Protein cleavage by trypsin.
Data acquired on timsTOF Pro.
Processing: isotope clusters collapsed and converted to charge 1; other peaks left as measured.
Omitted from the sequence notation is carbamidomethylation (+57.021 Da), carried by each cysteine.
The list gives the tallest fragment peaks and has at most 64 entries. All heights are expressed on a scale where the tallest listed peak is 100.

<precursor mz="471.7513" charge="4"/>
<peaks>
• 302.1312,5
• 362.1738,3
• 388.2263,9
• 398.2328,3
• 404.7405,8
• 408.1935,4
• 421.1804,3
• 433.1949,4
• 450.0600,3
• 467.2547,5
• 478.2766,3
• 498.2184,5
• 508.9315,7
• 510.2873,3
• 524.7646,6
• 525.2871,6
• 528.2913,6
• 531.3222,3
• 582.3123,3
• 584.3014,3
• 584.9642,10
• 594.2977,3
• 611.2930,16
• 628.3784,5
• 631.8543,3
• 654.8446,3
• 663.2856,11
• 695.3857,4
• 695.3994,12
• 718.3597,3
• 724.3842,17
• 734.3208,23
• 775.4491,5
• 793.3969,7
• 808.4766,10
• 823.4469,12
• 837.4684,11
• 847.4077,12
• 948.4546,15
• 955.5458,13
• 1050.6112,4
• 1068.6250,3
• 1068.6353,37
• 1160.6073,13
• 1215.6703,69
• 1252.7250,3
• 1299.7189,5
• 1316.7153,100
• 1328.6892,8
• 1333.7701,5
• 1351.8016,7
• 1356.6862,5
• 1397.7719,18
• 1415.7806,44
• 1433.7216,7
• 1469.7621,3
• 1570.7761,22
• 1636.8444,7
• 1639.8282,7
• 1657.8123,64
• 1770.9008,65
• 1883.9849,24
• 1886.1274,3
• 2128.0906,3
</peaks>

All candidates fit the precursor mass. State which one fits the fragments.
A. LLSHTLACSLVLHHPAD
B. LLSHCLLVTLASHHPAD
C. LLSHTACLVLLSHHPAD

Candidate B.

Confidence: very high, 99%
Annotated peaks: 302.1312: y3, 421.1804: y4-H2O, 433.1949: int(ASHH), 467.2547: parent-H2O++++, 510.2873: b9-H2O++, 528.2913: b14+++, 611.2930: b5, 663.2856: y6, 724.3842: b6, 734.3208: y7, 837.4684: b7, 847.4077: y8, 948.4546: y9, 1160.6073: y11, 1433.7216: y13, 1570.7761: y14, 1657.8123: y15, 1770.9008: y16, 1883.9849: parent